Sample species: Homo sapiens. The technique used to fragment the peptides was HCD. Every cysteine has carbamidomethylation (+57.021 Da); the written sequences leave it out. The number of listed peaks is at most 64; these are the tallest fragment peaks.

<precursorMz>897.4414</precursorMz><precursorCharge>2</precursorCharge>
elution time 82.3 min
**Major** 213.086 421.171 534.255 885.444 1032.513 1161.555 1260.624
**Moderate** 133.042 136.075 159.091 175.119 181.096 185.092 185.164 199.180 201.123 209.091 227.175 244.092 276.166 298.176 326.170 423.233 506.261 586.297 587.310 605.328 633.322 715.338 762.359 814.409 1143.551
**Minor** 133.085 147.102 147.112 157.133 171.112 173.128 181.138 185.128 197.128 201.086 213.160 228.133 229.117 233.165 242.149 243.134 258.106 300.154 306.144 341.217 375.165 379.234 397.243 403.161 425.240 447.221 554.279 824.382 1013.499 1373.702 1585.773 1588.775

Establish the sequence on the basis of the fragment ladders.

The 2+ precursor ion, m/z 897.4414, has neutral mass 1792.868 Da.

y-ion ladder, read starting at the C-terminus, from H2O plus a proton (19.018):
y1 175.119: +156.101 = R
y2 276.166: +101.047 = T
y3 423.233: +147.067 = F
y4 586.297: +163.064 = Y
y5 715.338: +129.041 = E
y6 814.409: +99.071 = V
y7 885.444: +71.035 = A
y8 1032.513: +147.069 = F
y9 1161.555: +129.042 = E
y10 1260.624: +99.069 = V
y11 1373.702: +113.078 = L/I
y13 1585.773: +212.071 = a mass that would fit D + P
From the last y ion up to MH+: 208.10 = a mass that would fit A + H

Reading from the N-terminal end, the b series starts at a proton (1.007):
b2 209.091: +208.084 = a mass that would fit A + H
b3 306.144: +97.053 = P
b4 421.171: +115.027 = D
b5 534.255: +113.084 = L/I
b6 633.322: +99.067 = V
b7 762.359: +129.037 = E

These singly charged ions give only part of the sequence: <208.084>PDLVEFAVEYFTR. L is written for L/I.

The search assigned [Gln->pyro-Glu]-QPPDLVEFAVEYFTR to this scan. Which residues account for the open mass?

[Gln->pyro-Glu]-QP accounts for the 208.084 gap (calc. 208.085).
Its calculated mass is 1792.867 Da, and the precursor gives 1792.868.

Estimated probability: 0.99
Ions assigned: 175.119 y1+ +R, 276.166 y2+ +T, 423.233 y3+ +F, 586.297 y4+ +Y, 715.338 y5+ +E, 814.409 y6+ +V, 885.444 y7+ +A, 1032.513 y8+ +F, 1161.555 y9+ +E, 1260.624 y10+ +V, 1373.702 y11+ +L, 1585.773 y13+ +PD, 209.091 b2+ +[Gln->pyro-Glu]-QP, 306.144 b3+ +P, 421.171 b4+ +D, 534.255 b5+ +L, 633.322 b6+ +V, 762.359 b7+ +E, 1143.551 y9-H2O+, 403.161 b4-H2O+, 181.096 a2+, 506.261 a5+, 605.328 a6+, 171.112 internal AV, 185.092 internal PD-CO, 185.164 internal LV-CO, 201.123 internal DL-CO, 213.086 internal PD, 213.160 internal LV, 229.117 internal DL, 300.154 internal AVE, 326.170 internal PDL, 425.240 internal PDLV, 447.221 internal VEFA, 554.279 internal PDLVE, 136.075 immonium Y